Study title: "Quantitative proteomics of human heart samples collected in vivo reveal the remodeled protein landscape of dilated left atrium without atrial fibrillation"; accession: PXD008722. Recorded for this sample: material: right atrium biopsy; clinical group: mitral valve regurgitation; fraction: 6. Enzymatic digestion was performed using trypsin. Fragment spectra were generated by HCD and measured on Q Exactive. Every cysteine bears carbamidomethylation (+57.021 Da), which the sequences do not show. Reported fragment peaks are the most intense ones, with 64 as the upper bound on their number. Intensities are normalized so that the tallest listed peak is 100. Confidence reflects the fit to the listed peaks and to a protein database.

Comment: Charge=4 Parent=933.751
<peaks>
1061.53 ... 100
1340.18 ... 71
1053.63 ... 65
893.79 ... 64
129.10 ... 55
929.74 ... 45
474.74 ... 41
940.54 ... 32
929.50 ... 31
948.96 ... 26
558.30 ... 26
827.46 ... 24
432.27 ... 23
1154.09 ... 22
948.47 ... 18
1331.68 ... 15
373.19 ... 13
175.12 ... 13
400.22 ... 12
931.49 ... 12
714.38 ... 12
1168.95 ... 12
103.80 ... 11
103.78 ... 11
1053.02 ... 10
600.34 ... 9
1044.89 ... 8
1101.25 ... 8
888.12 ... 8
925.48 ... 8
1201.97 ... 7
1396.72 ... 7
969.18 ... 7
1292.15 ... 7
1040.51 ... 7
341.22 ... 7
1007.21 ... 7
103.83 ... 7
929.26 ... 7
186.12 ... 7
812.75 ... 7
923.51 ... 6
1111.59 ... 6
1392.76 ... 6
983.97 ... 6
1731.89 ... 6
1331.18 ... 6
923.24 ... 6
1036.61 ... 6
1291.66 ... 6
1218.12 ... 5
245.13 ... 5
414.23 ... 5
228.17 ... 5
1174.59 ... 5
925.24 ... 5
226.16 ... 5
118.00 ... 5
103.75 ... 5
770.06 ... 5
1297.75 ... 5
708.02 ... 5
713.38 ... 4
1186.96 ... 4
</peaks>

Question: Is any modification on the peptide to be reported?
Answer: No modifications to list.

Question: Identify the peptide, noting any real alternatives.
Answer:
#1 KVGDTVNLLIPFQGKPKPQAIWTHDGCALDTRR, 99%

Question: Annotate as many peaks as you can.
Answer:
175.12 y1
186.12 internal GK
226.16 internal KP
228.17 b2
245.13 internal PF
341.22 internal NLL
373.19 internal PFQ
400.22 b4
414.23 b8++
432.27 y3
474.74 y8++
558.30 internal PFQGK
600.34 b6
708.02 y18+++
714.38 b7
827.46 b8
893.79 y23+++
929.50 precursor-NH3++++
929.74 precursor-NH3++++ iso1
931.49 y24+++
940.54 b9
948.47 y8
948.96 y16++
969.18 y25+++
1036.61 b10-NH3
1044.89 y27+++
1053.02 y18-NH3++
1053.63 b10
1061.53 y18++
1111.59 y29+++
1154.09 y20++
1168.95 y31+++
1201.97 y32+++
1218.12 y21++
1291.66 y22++
1297.75 b12
1331.18 y23-H2O++
1331.68 y23-NH3++
1340.18 y23++
1392.76 b25++
1396.72 y24++

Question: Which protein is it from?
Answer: Myosin-binding protein H-like (MYBPHL, A2RUH7), residues 66 to 98.

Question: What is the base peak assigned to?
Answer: It is y18++ at m/z 1061.53: the last 18 residues (PKPQAIWTHDGCALDTRR), charge 2+.

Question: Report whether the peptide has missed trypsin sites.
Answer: Yes, 2: after K1 and R32.